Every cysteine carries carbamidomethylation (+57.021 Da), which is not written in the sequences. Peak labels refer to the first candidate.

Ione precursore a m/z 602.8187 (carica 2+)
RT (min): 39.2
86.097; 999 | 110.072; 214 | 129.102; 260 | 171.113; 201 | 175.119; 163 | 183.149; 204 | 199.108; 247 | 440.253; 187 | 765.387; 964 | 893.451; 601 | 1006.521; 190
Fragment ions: 175.119 y1, 765.387 y7, 893.451 y8, 1006.521 y9, 199.108 b2, 440.253 b4, 171.113 a2, 86.097 Imm-L/I
Candidate peptides:
* TPLQGFTSTPR [probable, 85%]
* another sequence or form [unlikely, 15%]
Molecular formula: C53H85N15O17
Calculated mass: 1203.6248 Da
Precursor mass error: -1.6 ppm
Measured neutral mass: 1203.623 Da
Residues whose order the peaks leave open: T1-P2, G5-P10

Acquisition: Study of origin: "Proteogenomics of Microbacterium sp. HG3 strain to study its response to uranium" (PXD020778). The sample material stems from Microbacterium sp. The sample: strain: HG3. Protease used: trypsin. Note that the instrument was Q Exactive HF.